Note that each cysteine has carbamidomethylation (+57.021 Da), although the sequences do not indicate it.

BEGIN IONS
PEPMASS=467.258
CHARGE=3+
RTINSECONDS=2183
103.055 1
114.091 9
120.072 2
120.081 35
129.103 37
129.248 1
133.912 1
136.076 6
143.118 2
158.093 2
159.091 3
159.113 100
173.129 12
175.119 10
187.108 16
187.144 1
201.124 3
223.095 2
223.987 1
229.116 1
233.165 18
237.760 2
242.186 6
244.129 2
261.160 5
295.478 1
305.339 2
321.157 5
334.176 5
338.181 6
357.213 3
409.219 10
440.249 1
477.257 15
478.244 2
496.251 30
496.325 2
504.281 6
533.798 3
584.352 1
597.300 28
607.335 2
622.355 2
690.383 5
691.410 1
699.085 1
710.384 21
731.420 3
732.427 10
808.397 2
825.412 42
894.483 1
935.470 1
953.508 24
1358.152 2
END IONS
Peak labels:
| m/z | ion |
|---|---|
| 175.119 | y1 |
| 338.181 | y2 |
| 409.219 | y3 |
| 496.251 | y4 |
| 597.300 | y5 |
| 710.384 | y6 |
| 825.412 | y7 |
| 953.508 | y8 |
| 477.257 | y8++ |
| 533.798 | y9++ |
| 607.335 | y10++ |
| 187.108 | b2 |
| 334.176 | b3 |
| 690.383 | b6 |
| 158.093 | y1-NH3 |
| 321.157 | y2-NH3 |
| 478.244 | y4-H2O |
| 159.113 | a2 |
| 201.124 | int DI-CO |
| 229.116 | int DI |
| 233.165 | int FL-CO |
| 242.186 | int LK |
| 244.129 | int KD |
| 261.160 | int FL |
| 357.213 | int LKD |
| 504.281 | int FLKD |
| 120.081 | F immonium |
| 136.076 | Y immonium |
Potential peptides:
1. SVFLKDITSAYR - 99%
PTMs: none
Neutral mass: 1398.752 Da
Order not shown by the fragments: S1-V2

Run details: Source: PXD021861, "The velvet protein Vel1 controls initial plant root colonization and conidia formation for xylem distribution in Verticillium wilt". The sample material stems from Verticillium dahliae JR2. Experimental condition: strain: JR2; material: vegetative mycelium; medium: potato dextrose medium; time: 72 h growth; extract: GFP-Trap affinity pull-down eluate. Protein digestion was performed with trypsin. Measured on Q Exactive HF (HCD).